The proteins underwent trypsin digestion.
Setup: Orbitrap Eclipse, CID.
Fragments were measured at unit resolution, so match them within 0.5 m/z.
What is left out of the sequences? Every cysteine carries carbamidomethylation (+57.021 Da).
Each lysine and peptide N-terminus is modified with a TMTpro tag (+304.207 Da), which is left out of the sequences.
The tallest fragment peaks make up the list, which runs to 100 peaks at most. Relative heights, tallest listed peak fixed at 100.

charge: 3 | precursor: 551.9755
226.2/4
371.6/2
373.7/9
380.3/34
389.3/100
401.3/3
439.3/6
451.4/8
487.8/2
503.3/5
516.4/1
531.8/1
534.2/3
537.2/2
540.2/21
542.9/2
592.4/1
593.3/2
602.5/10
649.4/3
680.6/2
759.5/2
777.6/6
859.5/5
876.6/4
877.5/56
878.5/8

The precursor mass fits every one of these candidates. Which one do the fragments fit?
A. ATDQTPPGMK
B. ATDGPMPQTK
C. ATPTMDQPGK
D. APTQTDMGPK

B (ATDGPMPQTK).

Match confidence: confident
Peak assignments: y1(2+) at 226.2; b5(2+) at 373.7; y4(2+) at 389.3; b6(2+) at 439.3; y1 at 451.4; y6(2+) at 503.3; b3 at 592.4; b9-H2O(2+) at 593.3; b9(2+) at 602.5; b4 at 649.4; y4-H2O at 759.5; y4 at 777.6; b6-H2O at 859.5; b6 at 877.5; b6 isotope at 878.5